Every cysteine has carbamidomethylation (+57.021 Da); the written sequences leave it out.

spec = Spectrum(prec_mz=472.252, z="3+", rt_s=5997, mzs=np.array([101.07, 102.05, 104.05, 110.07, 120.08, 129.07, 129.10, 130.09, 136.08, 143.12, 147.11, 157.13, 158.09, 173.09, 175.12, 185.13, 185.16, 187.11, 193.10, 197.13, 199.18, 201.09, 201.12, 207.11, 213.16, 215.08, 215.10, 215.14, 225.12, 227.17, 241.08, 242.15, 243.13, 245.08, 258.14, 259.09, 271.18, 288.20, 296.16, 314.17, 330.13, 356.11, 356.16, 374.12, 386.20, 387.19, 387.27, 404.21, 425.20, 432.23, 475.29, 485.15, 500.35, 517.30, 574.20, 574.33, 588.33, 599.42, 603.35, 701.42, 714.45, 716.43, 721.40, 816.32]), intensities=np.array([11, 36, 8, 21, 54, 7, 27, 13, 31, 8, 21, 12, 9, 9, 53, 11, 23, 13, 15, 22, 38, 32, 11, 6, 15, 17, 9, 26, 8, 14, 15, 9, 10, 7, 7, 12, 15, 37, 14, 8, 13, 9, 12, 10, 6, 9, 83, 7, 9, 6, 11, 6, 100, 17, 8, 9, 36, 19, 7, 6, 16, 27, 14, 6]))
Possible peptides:
1) EIAEEEDVLVLR: 0.99
Modified residues: none; Intensity explained: 41%; Bond coverage: 8 of 11; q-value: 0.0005; Protein match: Protein disulfide-isomerase (P4HB, A0A671TNP4); Protein positions: 17-28; Neutral mass: 1413.734 Da; Order taken from the database: E1-I2
Assignments: 175.12 [y1] | 288.20 [y2] | 387.27 [y3] | 500.35 [y4] | 599.42 [y5] | 714.45 [y6] | 243.13 [b2] | 314.17 [b3] | 816.32 [b7] | 158.09 [y1-NH3] | 271.18 [y2-NH3] | 225.12 [b2-H2O] | 296.16 [b3-H2O] | 425.20 [b4-H2O] | 102.05 [a1] | 215.14 [a2] | 330.13 [int. AEE] | 356.11 [int. EED-H2O] | 374.12 [int. EED]

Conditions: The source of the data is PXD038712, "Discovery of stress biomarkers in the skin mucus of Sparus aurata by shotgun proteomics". Sampled organism(s): Sparus aurata. Sample details: material: skin mucus; treatment: hypoxia. The enzyme used for digestion was trypsin. MS instrument: Q Exactive.